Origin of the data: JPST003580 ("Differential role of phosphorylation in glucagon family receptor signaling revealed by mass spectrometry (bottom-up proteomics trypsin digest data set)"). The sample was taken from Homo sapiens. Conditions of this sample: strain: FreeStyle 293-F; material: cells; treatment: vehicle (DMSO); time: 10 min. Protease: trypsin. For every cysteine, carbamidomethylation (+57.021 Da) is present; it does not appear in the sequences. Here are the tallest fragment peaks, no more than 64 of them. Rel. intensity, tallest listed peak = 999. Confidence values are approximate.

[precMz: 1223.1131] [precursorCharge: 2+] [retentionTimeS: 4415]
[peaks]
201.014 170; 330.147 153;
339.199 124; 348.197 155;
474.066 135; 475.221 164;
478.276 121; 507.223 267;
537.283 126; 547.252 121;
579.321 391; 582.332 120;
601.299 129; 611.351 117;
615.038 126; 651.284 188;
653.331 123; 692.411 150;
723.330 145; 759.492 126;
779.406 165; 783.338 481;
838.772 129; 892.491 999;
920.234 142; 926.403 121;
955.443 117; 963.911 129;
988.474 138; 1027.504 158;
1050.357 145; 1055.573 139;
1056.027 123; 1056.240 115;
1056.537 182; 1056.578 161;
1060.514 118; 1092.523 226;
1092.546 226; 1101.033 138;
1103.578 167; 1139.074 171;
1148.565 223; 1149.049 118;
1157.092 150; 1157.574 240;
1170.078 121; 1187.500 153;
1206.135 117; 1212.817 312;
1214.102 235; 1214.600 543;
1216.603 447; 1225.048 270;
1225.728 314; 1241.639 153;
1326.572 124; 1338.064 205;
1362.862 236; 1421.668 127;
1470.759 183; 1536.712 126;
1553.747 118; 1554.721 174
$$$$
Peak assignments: 507.22 (y4+) | 783.34 (y6+ +FE) | 1553.75 (y13+) | 478.28 (b5+) | 579.32 (b6+ +T) | 779.41 (b8+ +AE) | 892.49 (b9+ +I) | 1157.09 (b21++) | 1536.71 (y13-NH3+) | 1101.03 (y19-NH3++) | 1157.57 (y21-H2O++) | 1148.57 (b21-NH3++) | 1214.10 (parent-H2O++) | 1214.60 (parent-NH3++) | 601.30 (int PQIFD)
Proposed peptide: LGGHITAEIPQIFDAVFECTLN (strong, 85%)
Modifications: only the fixed ones
Molecular formula: C110H169N27O34S
Theoretical neutral mass: 2444.2046 Da
Backbone bonds with an ion: 7 of 21
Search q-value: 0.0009
From protein: Exportin-1 (XPO1, O14980)
Position in protein: 811-832
Organism: Homo sapiens
Measured neutral mass: 2444.212 Da